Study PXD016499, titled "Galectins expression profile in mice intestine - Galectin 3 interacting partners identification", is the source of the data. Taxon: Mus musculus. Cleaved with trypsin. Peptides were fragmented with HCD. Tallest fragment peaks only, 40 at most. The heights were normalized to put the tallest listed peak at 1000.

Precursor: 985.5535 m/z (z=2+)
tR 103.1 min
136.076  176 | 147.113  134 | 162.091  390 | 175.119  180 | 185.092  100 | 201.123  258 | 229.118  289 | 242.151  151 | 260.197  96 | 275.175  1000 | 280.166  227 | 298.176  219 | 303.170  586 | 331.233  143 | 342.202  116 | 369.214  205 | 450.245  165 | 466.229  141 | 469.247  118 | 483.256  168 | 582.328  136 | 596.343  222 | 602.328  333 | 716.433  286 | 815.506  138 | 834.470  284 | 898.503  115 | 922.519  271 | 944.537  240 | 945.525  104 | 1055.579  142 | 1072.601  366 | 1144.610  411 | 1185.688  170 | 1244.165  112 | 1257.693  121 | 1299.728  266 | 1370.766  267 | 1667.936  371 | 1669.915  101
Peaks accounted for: 147.113 y1, 260.197 y2, 331.233 y3, 716.433 y7, 815.506 y8, 944.537 y9, 1072.601 y10, 1185.688 y11, 1299.728 y12, 1370.766 y13, 1667.936 y16, 834.470 y16²⁺, 303.170 b2, 898.503 b8, 1055.579 y10-NH3, 469.247 b4-H2O, 582.328 b5-H2O, 275.175 a2, 185.092 internal PS, 201.123 internal SL, 229.118 internal EV, 242.151 internal IQ, 280.166 internal PSL-H2O, 298.176 internal PSL, 369.214 internal PSLA, 483.256 internal PSLAN, 596.343 internal PSLANI, 136.076 imm. Y
Best match: [+26.0157]-LYPSLANIQEVSANIAIK (0.80)
Neutral mass: 1969.092 Da